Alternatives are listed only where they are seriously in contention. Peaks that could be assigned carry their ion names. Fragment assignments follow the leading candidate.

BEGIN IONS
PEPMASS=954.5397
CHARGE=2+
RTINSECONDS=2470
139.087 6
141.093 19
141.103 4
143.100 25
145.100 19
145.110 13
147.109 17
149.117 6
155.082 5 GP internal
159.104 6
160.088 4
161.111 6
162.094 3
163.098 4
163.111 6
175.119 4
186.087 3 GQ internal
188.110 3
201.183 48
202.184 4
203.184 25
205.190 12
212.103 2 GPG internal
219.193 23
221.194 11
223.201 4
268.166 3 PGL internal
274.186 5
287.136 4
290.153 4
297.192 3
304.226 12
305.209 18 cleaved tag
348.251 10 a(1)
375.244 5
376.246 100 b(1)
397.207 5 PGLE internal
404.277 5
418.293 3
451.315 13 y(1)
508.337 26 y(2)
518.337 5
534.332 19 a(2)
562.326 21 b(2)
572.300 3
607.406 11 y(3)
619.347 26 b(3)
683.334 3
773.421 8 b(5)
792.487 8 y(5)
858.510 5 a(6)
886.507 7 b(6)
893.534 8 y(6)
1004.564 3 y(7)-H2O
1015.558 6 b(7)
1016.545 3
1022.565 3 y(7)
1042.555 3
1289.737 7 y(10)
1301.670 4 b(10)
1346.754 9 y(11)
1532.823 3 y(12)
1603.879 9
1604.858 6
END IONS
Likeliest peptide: (itraq8)-AWGPGLETGQVGK(itraq8) [secure, 99%]
PTMs: an iTRAQ 8-plex tag on the N-terminus and an iTRAQ 8-plex tag on K13
Share of listed intensity explained: 49%
From protein: Filamin-C (FLNC, Q14315)
Residues: 576-588
Species: Homo sapiens
Neutral mass: 1907.065 Da
Order taken from the database: P4-G5, G9-Q10

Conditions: The sample material stems from Homo sapiens. Experimental condition: material: uterosacral ligament connective tissue. Peptides were generated by digestion with trypsin. Acquisition instrument: Q Exactive.